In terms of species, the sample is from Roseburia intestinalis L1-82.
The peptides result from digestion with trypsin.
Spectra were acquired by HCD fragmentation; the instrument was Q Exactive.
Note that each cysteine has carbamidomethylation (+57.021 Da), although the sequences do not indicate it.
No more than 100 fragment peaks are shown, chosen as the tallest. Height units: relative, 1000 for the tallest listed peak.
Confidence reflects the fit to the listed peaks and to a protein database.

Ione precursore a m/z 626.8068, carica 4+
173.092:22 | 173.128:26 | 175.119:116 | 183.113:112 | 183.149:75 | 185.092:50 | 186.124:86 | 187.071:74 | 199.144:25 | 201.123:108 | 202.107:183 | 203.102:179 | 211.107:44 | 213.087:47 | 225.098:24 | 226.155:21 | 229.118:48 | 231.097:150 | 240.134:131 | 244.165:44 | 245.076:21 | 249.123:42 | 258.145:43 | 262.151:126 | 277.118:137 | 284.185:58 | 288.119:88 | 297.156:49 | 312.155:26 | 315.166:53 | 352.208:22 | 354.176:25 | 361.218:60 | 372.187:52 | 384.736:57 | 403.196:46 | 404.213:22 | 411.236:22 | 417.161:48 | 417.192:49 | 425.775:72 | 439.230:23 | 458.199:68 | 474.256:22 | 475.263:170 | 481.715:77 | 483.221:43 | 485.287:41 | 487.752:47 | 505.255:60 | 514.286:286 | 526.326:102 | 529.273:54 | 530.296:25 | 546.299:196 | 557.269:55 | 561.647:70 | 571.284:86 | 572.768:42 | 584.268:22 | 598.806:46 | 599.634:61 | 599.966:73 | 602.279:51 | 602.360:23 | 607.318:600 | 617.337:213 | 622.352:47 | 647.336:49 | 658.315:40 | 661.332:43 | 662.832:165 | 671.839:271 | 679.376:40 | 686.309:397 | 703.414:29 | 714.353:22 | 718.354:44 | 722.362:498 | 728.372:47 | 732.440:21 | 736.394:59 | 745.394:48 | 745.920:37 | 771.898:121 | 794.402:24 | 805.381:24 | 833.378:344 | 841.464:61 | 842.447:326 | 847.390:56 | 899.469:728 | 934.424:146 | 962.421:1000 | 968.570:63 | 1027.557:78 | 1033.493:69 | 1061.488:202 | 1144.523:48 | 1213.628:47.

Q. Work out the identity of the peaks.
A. 175.119 is y1 +R, 262.151 is y2 +S, 361.218 is y3 +V, 475.263 is y4 +N, 546.299 is y5 +A, 617.337 is y6 +A, 745.394 is y7 +Q, 842.447 is y8 +P, 899.469 is y9 +G, 1027.557 is y10 +K, 514.286 is y10^2, 1213.628 is y12 +GE, 607.318 is y12^2, 671.839 is y13^2 +E, 722.362 is y14^2 +T, 771.898 is y15^2 +V, 458.199 is b4, 557.269 is b5 +V, 686.309 is b6 +E, 833.378 is b7 +F, 417.192 is b7^2, 962.421 is b8 +E, 481.715 is b8^2, 1061.488 is b9 +V, 529.273 is y5-NH3, 728.372 is y7-NH3, 598.806 is y12-NH3^2, 662.832 is y13-H2O^2, 1144.523 is b10-H2O, 572.768 is b10-H2O^2, 658.315 is a6, 805.381 is a7, 934.424 is a8, 1033.493 is a9, 173.128 is int. VT-CO, 183.113 is int. VT-H2O, 186.124 is int. KG, 187.071 is int. GE, 201.123 is int. VT, 203.102 is int. TE-CO, 211.107 is int. VE-H2O, 213.087 is int. TE-H2O, 229.118 is int. VE, 231.097 is int. TE, 240.134 is int. EK-H2O, 249.123 is int. EF-CO, 258.145 is int. EK, 277.118 is int. EF, 288.119 is int. TEG, 297.156 is int. PQA, 315.166 is int. GEK, 354.176 is int. GPQA, 372.187 is int. GEKG, 411.236 is int. KGPQ, 417.161 is int. TEGE

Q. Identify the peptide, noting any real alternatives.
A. DGERVEFEVTEGEKGPQAANVSR [99%]

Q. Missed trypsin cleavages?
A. 2, after R4 and K14.